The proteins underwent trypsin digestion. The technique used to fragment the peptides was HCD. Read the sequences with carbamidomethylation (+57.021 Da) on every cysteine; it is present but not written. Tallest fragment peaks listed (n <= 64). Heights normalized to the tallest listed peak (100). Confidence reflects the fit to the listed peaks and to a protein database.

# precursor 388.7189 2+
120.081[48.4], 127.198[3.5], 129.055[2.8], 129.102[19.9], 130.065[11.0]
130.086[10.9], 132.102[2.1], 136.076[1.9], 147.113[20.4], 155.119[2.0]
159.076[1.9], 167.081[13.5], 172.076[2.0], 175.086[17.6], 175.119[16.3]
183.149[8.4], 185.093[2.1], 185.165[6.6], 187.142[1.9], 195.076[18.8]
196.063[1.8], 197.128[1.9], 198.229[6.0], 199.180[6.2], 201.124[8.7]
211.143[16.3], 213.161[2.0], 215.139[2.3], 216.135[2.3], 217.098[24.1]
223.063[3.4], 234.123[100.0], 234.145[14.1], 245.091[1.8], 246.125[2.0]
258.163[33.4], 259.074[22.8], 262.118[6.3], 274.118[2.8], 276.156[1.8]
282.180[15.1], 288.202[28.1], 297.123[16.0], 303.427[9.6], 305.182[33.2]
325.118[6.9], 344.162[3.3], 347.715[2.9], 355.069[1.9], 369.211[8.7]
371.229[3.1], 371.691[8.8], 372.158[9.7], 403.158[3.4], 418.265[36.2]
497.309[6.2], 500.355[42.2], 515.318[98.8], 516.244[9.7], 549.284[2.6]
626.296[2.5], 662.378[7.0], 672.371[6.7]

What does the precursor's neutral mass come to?
Take the m/z, subtract 1.00728, multiply what remains by 2, and you get 775.423 Da.

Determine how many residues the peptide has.
The peptide is 7 residues long.

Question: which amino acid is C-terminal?
It is lysine (K).

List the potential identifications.
NFPLASK
Certainty: 99%

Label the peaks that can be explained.
120.081 immonium F, 129.102 y1-H2O, 130.086 y1-NH3, 147.113 y1, 159.076 internal-AS, 183.149 internal-PL-CO, 201.124 y4-NH3^2, 211.143 internal-PL, 216.135 y2-H2O, 234.123 a2, 234.145 y2, 245.091 b2-NH3, 258.163 y5^2, 262.118 b2, 282.180 internal-PLA, 305.182 y3, 369.211 internal-PLAS, 418.265 y4, 497.309 y5-H2O, 515.318 y5

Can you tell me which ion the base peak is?
What appears at m/z 234.123 is a2, namely the first 2 residues (NF), charge 1+, minus CO.

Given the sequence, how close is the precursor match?
Theory gives m/z 388.7187; the error is then +0.5 ppm.